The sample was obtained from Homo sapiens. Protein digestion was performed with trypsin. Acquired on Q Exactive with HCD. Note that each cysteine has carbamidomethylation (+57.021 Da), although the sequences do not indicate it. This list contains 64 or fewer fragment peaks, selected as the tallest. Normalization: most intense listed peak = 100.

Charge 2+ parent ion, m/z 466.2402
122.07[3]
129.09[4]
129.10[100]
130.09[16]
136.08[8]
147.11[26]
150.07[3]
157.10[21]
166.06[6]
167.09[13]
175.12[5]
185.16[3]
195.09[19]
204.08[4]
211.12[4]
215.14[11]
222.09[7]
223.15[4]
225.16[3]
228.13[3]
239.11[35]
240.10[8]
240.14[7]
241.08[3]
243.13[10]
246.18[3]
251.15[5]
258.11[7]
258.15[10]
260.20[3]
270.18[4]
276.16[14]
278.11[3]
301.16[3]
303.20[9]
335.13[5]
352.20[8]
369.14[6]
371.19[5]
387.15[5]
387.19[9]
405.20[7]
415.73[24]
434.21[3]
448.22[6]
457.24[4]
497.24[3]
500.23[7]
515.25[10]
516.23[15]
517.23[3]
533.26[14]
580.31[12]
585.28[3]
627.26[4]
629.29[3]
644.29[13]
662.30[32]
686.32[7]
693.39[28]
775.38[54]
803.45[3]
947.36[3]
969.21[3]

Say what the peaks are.
y(1) +K (147.11); y(2) +E (276.16); y(3) +E (405.20); y(4) +Q (533.26); y(5) +E (662.30); y(6) +L (775.38); b(2) +GV (157.10); b(3) +L (270.18); y(1)-NH3 (130.09); y(2)-H2O (258.15); y(3)-H2O (387.19); y(4)-H2O (515.25); y(4)-NH3 (516.23); y(5)-H2O (644.29); a(2) (129.10); internal LE-CO (215.14); internal EQ-H2O (240.10); internal LE (243.13); internal EQ (258.11); internal LEQ (371.19); internal LEQE (500.23)

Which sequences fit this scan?
1) GVLEQEEK (very high)

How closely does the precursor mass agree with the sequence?
The calculated m/z comes out at 466.2402, for an error of 0.0 ppm.

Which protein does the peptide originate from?
Calmegin (CLGN, O14967), residues 517 to 524.